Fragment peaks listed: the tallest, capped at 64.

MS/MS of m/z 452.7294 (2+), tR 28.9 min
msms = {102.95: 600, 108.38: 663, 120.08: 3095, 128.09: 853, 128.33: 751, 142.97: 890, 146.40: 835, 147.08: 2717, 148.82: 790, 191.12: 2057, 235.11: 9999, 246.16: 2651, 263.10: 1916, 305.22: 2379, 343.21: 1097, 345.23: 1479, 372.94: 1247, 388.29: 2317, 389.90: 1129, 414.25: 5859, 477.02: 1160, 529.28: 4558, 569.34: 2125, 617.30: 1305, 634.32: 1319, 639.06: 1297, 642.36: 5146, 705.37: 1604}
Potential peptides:
#1 DFLDAPAR (almost certain)
Mods: none
Molecular formula: C40H61N11O13
Mass error: -0.9 ppm
Share of listed intensity explained: 56%
Protein match: Anion-transporting ATPase (FEAC_18510, A0A0D8FVU0)
Organism: Ferrimicrobium acidiphilum
Order not shown by the fragments: D1-F2, A7-R8
Assigned peaks: 235.11 -> a2 | 414.25 -> y4 | 642.36 -> y6 | 529.28 -> y5 | 120.08 -> F immonium | 246.16 -> y2 | 263.10 -> b2 | 343.21 -> y3

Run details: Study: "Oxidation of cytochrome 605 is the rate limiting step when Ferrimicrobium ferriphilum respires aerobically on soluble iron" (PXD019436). The sample material stems from Ferrimicrobium acidiphilum DSM 19497. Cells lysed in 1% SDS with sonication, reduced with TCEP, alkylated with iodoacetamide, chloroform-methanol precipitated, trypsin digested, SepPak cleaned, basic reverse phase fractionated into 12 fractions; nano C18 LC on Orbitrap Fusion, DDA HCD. Sample details: strain: DSM 19497; material: cells. Digestion of the proteins employed trypsin. Tandem mass spectra were obtained on Orbitrap Fusion by means of HCD fragmentation.